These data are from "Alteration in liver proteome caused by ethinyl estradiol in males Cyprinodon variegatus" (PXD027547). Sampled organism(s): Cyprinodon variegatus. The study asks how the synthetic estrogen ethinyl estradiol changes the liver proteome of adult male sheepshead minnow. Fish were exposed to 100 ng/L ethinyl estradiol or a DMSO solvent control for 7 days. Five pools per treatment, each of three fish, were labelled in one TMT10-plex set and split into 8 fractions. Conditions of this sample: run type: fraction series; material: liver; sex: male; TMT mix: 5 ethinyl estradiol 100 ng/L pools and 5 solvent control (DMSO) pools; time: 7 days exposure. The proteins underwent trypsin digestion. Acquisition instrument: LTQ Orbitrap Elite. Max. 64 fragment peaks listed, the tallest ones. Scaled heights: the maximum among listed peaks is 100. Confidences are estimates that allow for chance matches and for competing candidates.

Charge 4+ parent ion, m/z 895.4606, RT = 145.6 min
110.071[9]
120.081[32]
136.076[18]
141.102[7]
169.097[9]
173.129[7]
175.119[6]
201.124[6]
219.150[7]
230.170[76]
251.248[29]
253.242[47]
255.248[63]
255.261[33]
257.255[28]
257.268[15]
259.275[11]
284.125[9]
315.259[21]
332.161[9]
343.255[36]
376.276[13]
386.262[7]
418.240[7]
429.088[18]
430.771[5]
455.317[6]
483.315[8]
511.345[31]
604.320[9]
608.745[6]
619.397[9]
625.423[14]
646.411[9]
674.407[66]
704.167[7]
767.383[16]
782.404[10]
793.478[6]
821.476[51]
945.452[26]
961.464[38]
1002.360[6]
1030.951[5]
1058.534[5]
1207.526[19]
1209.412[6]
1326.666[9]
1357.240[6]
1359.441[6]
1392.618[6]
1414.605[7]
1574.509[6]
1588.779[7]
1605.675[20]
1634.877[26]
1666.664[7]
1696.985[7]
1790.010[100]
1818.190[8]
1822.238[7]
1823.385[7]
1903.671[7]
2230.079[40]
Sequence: [TMT6plex]-IPAYFVTVNDPAVK[TMT6plex]PGEDMDGHYWVSGR - very likely, 90%
PTMs: a TMT 6/10/11-plex tag on the N-terminus and a TMT 6/10/11-plex tag on K14
Theoretical neutral mass: 3577.8070 Da
Error: +1.8 ppm
Share of listed intensity explained: 47%
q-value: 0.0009
Protein: Valine--tRNA ligase (A0A3Q2DI65)
Protein positions: 737-764
Protein's organism: Cyprinodon variegatus
Observed mass: 3577.813 Da
Stretches of unproven order: P2-A3, V6-D10, P11-K14, P15-D18, M19-D20, G21-H22, V25-G27
What each peak is:
| m/z | ion |
|---|---|
| 230.170 | cleaved tag |
| 674.407 | b4 |
| 821.476 | b5 |
| 2230.079 | y18 |
| 961.464 | y8 |
| 343.255 | b1 |
| 120.081 | F immonium |
| 511.345 | b3 |
| 315.259 | a1 |
| 1605.675 | y14 |
| 1207.526 | y10 |
| 136.076 | Y immonium |
| 767.383 | y6 |
| 625.423 | internal-PAVK[TMT6plex] |
| 284.125 | internal-DPA |
| 332.161 | internal-PAY |
| 646.411 | a4 |
| 110.071 | H immonium |
| 604.320 | y5 |
| 418.240 | y4 |
| 793.478 | a5 |
| 175.119 | y1 |